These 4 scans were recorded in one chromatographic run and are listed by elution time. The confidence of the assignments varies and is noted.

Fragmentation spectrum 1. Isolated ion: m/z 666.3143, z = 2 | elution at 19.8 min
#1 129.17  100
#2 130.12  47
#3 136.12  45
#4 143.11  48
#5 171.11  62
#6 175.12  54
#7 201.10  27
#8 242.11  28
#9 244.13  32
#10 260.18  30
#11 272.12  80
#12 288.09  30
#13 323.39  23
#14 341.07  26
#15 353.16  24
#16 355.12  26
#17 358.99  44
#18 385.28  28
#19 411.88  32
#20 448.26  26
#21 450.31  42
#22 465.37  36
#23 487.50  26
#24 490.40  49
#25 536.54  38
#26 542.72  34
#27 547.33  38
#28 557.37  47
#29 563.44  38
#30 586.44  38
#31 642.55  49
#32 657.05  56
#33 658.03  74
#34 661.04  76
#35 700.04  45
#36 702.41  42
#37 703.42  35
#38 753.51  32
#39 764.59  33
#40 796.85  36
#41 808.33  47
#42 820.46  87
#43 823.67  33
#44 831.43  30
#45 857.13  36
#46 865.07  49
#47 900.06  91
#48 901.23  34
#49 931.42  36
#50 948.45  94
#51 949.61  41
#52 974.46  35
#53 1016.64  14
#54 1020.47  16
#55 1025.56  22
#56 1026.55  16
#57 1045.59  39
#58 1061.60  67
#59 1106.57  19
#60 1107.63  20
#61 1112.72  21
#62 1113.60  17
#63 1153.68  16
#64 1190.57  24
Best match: unknown

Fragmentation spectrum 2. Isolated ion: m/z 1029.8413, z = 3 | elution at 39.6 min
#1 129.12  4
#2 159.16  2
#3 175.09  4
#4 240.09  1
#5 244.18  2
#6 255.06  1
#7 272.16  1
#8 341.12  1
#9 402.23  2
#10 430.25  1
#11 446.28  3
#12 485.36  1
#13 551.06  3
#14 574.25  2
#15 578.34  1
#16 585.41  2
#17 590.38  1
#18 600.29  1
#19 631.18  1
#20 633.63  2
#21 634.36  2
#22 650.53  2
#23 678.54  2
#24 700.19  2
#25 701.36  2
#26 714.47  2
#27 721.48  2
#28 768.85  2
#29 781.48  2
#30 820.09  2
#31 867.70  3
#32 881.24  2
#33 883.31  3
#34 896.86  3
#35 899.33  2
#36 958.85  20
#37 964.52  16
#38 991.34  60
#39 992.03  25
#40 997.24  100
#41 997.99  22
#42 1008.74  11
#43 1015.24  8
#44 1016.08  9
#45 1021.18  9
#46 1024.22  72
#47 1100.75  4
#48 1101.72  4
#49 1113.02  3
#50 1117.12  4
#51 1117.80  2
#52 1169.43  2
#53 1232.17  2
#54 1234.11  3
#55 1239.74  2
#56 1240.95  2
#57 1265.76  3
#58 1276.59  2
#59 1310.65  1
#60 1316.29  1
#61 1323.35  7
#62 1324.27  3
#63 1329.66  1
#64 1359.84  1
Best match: unidentified

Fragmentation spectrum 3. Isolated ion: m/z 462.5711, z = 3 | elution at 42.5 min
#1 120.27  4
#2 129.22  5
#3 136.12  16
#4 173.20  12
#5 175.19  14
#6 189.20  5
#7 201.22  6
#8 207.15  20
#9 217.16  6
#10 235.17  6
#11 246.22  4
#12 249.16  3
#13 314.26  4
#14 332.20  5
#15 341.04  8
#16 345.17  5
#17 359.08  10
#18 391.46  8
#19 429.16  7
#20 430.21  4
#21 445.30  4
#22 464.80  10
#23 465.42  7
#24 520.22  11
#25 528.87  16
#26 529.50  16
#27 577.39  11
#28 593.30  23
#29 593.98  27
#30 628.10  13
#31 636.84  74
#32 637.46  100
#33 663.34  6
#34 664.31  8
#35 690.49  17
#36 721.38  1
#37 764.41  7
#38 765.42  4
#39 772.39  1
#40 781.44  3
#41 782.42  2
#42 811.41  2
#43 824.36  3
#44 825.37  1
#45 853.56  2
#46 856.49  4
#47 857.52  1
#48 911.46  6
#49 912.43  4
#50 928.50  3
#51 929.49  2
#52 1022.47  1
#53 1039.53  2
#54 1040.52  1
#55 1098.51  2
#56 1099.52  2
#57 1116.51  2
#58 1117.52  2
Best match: ISEQFSAMFR[+14.0157]R
Est. probability: 90%
Not ruled out: ISEQFSAMFRR[+14.0157], probability 10%
The site of the modification is ambiguous.
Mass error: -0.5 ppm
From protein: Tubulin beta-6 chain (Tubb6, Q922F4)
Matched peaks (first sequence): y1 175.19 | y2 345.17 | y6 781.44 | y6^2 391.46 | y7 928.50 | y7^2 464.80 | y8^2 528.87 | y9^2 593.30 | y10^2 636.84 | b2 201.22 | y6-NH3 764.41 | y7-NH3 911.46 | y10-H2O^2 628.10 | a2 or y2^2 173.20 | y8-NH3^2 or y8-H2O^2 520.22 | imm F 120.27 | y6-NH3 iso1 765.42 | y6 iso1 782.42 | y7-NH3 iso1 912.43 | y7 iso1 929.49

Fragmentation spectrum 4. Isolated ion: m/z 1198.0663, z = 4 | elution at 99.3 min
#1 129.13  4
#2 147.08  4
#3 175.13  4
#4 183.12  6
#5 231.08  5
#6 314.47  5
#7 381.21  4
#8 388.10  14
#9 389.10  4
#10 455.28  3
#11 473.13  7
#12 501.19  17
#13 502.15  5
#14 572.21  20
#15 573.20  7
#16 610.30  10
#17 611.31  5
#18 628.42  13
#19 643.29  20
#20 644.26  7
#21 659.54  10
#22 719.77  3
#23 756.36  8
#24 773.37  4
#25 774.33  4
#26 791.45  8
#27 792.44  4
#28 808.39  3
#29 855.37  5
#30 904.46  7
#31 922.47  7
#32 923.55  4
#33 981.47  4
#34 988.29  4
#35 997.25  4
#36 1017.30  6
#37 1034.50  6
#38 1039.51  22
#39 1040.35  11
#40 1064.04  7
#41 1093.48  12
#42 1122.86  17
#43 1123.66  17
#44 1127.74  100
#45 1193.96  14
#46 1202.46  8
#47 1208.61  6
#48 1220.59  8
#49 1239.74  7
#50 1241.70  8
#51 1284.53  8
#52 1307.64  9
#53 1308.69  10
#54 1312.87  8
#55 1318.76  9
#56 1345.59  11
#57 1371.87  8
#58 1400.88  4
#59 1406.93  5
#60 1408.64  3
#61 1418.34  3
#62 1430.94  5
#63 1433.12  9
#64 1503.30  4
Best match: unassigned

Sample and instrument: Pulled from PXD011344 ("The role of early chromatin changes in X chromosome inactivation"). The sample derives from Mus musculus. The sample: strain: TX1072 female embryonic stem cell line or derived clone; material: embryonic stem cell nuclear extract; extract: anti-FLAG immunoprecipitation, on-bead digest. The protease here was trypsin. Instrument: Orbitrap Fusion, HCD. Fragments were measured at unit resolution, so match them within 0.5 m/z.